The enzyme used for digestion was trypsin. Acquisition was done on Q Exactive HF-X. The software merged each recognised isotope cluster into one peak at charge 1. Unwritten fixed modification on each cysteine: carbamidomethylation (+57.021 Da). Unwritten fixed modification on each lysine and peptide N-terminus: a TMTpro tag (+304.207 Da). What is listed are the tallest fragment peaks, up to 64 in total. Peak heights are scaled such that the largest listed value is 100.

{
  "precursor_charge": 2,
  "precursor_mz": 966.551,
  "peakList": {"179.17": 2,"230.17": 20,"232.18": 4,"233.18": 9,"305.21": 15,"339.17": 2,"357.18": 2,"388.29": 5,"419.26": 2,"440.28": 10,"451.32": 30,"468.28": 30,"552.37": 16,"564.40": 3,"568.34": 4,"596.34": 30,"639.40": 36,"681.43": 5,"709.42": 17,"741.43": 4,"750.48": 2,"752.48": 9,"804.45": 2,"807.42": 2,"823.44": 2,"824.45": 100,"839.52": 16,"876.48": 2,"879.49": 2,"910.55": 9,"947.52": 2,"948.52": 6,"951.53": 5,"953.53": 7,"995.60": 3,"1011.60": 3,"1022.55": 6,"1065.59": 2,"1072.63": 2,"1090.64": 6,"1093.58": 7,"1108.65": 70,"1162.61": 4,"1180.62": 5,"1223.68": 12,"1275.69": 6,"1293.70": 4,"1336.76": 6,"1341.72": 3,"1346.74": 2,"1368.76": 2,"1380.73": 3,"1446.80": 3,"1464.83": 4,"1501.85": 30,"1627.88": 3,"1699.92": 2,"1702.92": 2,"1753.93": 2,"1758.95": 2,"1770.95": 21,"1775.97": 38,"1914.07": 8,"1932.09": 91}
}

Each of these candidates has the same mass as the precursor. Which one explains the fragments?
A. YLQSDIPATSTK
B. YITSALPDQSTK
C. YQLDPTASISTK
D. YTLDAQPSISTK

Candidate C. Compare the matched b and y ions: 9 for A, 7 for B, 20 for C and 12 for D.

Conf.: confident, 99%
Interpreted peaks: 824.45 = b4, 1932.09 = parent, 1108.65 = y8, 639.40 = y3, 596.34 = b2, 468.28 = b1, 451.32 = y1, 709.42 = b3, 552.37 = y2, 839.52 = y5, 305.21 = cleaved tag, 1223.68 = y9, 440.28 = a1, 752.48 = y4, 910.55 = y6, 1093.58 = b7, 1336.76 = y10, 1022.55 = b6, 1090.64 = y8-H2O, 1275.69 = b9-H2O, 1180.62 = b8, 681.43 = a3, 1162.61 = b8-H2O, 1464.83 = y11, 568.34 = a2, 1293.70 = b9, 1011.60 = y7, 1380.73 = b10, 357.18 = int QLD, 807.42 = b4-NH3, 1065.59 = a7